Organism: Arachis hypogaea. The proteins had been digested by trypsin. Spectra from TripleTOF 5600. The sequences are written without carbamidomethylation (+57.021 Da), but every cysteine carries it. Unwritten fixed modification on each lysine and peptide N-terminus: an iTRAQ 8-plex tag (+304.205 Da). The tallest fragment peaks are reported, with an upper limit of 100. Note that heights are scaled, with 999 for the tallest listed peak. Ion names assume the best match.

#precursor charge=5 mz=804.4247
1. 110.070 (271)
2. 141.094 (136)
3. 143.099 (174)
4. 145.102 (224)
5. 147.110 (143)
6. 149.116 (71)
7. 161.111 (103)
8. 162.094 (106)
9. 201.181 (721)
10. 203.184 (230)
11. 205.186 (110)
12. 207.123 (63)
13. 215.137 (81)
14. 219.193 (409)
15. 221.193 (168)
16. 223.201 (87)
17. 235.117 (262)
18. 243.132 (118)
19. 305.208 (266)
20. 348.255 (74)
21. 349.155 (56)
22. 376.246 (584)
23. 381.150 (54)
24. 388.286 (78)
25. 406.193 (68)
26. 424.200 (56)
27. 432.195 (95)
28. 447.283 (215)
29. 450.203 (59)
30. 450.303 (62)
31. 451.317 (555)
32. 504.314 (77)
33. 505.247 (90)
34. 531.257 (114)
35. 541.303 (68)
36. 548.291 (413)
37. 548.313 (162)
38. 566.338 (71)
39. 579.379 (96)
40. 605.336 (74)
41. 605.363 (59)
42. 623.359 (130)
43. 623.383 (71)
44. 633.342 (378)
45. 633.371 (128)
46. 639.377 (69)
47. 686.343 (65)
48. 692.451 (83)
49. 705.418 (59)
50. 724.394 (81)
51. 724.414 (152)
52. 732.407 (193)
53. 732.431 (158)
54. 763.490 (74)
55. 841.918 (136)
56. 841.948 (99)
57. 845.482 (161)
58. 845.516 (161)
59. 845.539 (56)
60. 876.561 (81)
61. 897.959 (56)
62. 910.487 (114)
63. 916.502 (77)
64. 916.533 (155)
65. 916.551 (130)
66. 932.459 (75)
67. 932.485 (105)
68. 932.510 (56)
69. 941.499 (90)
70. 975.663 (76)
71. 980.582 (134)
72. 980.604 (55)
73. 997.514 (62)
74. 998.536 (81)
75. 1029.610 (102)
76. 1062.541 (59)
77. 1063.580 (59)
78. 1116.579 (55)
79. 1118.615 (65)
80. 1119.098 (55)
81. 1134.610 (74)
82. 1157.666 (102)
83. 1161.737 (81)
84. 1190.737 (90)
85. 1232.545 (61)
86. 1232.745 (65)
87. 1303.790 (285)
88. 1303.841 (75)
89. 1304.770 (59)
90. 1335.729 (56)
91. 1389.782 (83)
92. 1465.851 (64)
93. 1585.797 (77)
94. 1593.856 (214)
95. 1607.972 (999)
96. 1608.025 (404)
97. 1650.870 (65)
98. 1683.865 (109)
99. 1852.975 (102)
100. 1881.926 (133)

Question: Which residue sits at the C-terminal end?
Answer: Lysine [K].

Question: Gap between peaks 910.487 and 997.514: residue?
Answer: The gap comes to 87.027. The residue that fits is serine (S), residue mass 87.032.

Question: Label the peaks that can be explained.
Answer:
110.070 → immonium H
305.208 → cleaved tag
348.255 → a1
376.246 → b1
450.203 → internal PHNT
451.317 → y1
548.291 → b3
566.338 → y2
605.363 → y3-H2O
623.359 → y3
639.377 → b7++
724.414 → y4
841.918 → y12++
897.959 → b14++
910.487 → y5
932.485 → b15-H2O++
941.499 → b15++
980.604 → b4
997.514 → y6
1062.541 → b17++
1116.579 → y7-H2O
1119.098 → b18++
1190.737 → b6
1585.797 → y11
1593.856 → b11
1650.870 → b12
1881.926 → b15

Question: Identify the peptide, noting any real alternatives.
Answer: AGDKPLSGSGN[+0.9840]GSGSIELVPHNTVHSWTGDK
Confidence: 0.95

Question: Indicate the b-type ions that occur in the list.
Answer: b1, b3, b4, b6, b7, b11, b12, b14, b15, b17 and b18.

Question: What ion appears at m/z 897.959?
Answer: It is b14++ at m/z 897.959: the first 14 residues (AGDKPLSGSGNGSG), charge 2+.

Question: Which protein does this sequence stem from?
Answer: Tyrosinase copper-binding domain-containing protein (Ahy_A03g010959, A0A445DP80), residues 300 to 330 (not unique: other genes encoding it, 1).